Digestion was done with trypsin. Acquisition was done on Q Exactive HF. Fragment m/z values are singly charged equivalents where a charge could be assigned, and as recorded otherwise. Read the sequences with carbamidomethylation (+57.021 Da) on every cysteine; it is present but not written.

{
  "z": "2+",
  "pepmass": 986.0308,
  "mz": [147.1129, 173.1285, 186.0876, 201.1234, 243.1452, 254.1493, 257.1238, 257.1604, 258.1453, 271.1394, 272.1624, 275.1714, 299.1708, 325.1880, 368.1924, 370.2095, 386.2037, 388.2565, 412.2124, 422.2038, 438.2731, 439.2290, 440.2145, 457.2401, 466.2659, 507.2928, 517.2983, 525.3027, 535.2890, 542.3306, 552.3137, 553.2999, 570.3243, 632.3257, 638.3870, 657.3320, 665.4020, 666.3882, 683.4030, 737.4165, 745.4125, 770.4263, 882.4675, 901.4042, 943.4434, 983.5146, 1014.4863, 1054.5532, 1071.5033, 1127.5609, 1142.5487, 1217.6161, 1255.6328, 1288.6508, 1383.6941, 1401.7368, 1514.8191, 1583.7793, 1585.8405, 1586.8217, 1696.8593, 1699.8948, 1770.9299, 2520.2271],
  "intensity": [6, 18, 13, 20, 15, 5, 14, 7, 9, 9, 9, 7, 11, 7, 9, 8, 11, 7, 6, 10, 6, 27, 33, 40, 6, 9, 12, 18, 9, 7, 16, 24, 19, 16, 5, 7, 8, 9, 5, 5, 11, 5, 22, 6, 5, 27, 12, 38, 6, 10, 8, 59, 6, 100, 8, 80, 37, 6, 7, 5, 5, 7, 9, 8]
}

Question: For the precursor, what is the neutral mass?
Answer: Using (m/z − 1.00728) × 2, the mass is 1970.047 Da.

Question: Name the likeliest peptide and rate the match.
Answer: SLANALLAYATHIDELQK
Confidence: 99%

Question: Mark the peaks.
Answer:
y11+ 1288.65
y12+ 1401.74
y10+ 1217.62
b5+ 457.24
y9+ 1054.55
y13+ 1514.82
b5-NH3+ 440.21
y8+ 983.51
b5-H2O+ 439.23
b6-NH3+ 553.30
y7+ 882.47
b2+ 201.12
b6+ 570.32
a2+ 173.13
b6-H2O+ 552.31
y5+ 632.33
int ANA 257.12
int AN 186.09
y4+ 517.30
y6+ 745.41
b4+ 386.20
int LAN 299.17
b4-H2O+ 368.19
b3+ 272.16
y16+ 1770.93
y2-NH3+ 258.15
b7-NH3+ 666.39
int LANA 370.21
b7-H2O+ 665.40
y3+ 388.26
y2+ 275.17
y15+ 1699.89
y2-H2O+ 257.16
a6+ 542.33
y1+ 147.11
b8-NH3+ 737.42
b3-H2O+ 254.15
b7+ 683.40

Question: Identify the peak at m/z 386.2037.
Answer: The ion b4+ accounts for m/z 386.2037: the first 4 residues (SLAN), charge 1+.

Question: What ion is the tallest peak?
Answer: m/z 1288.6508 is identified as y11+, representing the last 11 residues (AYATHIDELQK), charge 1+.

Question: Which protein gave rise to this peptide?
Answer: nitric oxide dioxygenase (BJF96_g9975, A0A2J8EPV9), residues 91 to 108 (other genes whose proteins hold it: 1).